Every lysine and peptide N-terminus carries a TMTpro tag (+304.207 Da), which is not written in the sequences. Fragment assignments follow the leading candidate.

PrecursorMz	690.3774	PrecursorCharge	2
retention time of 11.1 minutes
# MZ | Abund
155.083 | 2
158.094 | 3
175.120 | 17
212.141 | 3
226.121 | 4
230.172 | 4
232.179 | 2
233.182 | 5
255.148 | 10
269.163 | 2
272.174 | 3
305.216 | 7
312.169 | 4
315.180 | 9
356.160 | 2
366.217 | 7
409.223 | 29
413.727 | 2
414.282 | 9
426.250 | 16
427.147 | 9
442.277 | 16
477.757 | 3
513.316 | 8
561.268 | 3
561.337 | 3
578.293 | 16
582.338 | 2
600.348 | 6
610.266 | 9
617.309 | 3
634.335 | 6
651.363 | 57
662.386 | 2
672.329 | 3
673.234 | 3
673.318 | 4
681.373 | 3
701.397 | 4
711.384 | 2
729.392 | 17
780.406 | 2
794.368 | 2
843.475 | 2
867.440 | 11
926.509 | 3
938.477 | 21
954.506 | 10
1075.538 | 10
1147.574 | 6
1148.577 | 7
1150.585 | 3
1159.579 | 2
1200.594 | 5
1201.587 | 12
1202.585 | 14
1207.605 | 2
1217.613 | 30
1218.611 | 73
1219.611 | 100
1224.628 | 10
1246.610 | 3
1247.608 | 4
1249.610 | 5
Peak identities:
m/z 651.363: y(6)
m/z 409.223: y(4)-NH3
m/z 938.477: y(9)
m/z 729.392: b(4)
m/z 175.120: y(1)
m/z 442.277: b(1)
m/z 426.250: y(4)
m/z 867.440: y(8)
m/z 954.506: b(6)
m/z 255.148: y(2)-NH3
m/z 414.282: a(1)
m/z 513.316: b(2)
m/z 305.216: intact tag
m/z 634.335: y(6)-NH3
m/z 600.348: b(3)
m/z 312.169: y(3)-NH3
m/z 701.397: a(4)
m/z 477.757: b(6)²⁺
m/z 272.174: y(2)
m/z 926.509: a(6)
m/z 681.373: p-H2O²⁺
m/z 158.094: y(1)-NH3
m/z 780.406: y(7)
m/z 413.727: b(5)²⁺
m/z 711.384: b(4)-H2O
m/z 582.338: b(3)-H2O
Rank 1: HASEPQPGPR
ID confidence: 0.99
Also possible: none
Modifications: only the fixed ones | Elemental formula: C53[13C]7H95N17[15N]2O18 | Mass error: +9.0 ppm | Intensity explained: 42% | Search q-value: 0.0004 | Protein: Disks large-associated protein 3 (Dlgap3, Q6PFD5) | Protein positions: 710-719 | Taxon: Mus musculus | Neutral mass: 1378.740 Da

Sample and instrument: Derived from Mus musculus. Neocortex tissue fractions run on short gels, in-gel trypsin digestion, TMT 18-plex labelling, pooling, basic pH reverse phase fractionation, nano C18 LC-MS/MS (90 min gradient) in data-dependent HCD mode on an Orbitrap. The proteins were cleaved with trypsin. Peptides were fragmented with HCD and the spectra were recorded on Orbitrap Exploris 480.